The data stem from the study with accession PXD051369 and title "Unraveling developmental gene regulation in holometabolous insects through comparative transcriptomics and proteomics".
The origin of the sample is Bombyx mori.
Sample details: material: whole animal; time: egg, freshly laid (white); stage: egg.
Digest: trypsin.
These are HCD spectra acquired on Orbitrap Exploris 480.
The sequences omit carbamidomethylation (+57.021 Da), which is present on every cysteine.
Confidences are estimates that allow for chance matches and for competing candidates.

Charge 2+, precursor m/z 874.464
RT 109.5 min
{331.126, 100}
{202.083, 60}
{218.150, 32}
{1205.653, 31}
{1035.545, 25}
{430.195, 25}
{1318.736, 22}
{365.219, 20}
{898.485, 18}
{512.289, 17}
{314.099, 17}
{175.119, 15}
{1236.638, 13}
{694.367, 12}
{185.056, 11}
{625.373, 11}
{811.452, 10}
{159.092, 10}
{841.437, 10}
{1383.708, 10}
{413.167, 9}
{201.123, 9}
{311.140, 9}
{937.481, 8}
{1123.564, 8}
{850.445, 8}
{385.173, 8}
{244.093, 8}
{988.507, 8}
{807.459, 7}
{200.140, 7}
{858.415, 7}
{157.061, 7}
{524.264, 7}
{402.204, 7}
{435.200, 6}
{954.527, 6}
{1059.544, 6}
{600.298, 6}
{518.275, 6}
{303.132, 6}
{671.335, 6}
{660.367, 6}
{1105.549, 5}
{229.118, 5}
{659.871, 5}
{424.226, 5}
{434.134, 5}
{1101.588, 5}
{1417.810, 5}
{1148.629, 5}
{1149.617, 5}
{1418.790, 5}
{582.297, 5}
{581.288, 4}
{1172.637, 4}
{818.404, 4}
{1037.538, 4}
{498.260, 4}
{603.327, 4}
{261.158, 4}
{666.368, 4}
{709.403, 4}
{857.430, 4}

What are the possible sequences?
SNEVLGLHSWLFFAK (0.99)

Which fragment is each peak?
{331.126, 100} b(3)
{202.083, 60} b(2)
{218.150, 32} y(2)
{1205.653, 31} y(10)
{1035.545, 25} y(8)
{430.195, 25} b(4)
{1318.736, 22} y(11)
{365.219, 20} y(3)
{898.485, 18} y(7)
{512.289, 17} y(4)
{314.099, 17} b(3)-NH3
{175.119, 15} none
{1236.638, 13} b(11)
{694.367, 12} none
{185.056, 11} b(2)-NH3
{625.373, 11} y(5)
{811.452, 10} y(6)
{159.092, 10} W immonium
{841.437, 10} none
{1383.708, 10} b(12)
{413.167, 9} b(4)-NH3
{201.123, 9} y(2)-NH3
{311.140, 9} none
{937.481, 8} b(9)
{1123.564, 8} b(10)
{850.445, 8} b(8)
{385.173, 8} none
{244.093, 8} internal-NE
{988.507, 8} none
{807.459, 7} none
{200.140, 7} y(2)-H2O
{858.415, 7} none
{157.061, 7} none
{524.264, 7} internal-LHSW
{402.204, 7} none
{435.200, 6} none
{954.527, 6} none
{1059.544, 6} none
{600.298, 6} b(6)
{518.275, 6} y(8)++
{303.132, 6} a(3)
{671.335, 6} none
{660.367, 6} y(11)++ iso1
{1105.549, 5} b(10)-H2O
{229.118, 5} internal-EV
{659.871, 5} y(11)++
{424.226, 5} none
{434.134, 5} none
{1101.588, 5} none
{1417.810, 5} y(12)
{1148.629, 5} y(9)
{1149.617, 5} none
{1418.790, 5} none
{582.297, 5} none
{581.288, 4} none
{1172.637, 4} none
{818.404, 4} none
{1037.538, 4} none
{498.260, 4} none
{603.327, 4} y(10)++
{261.158, 4} internal-LF
{666.368, 4} none
{709.403, 4} y(12)++
{857.430, 4} none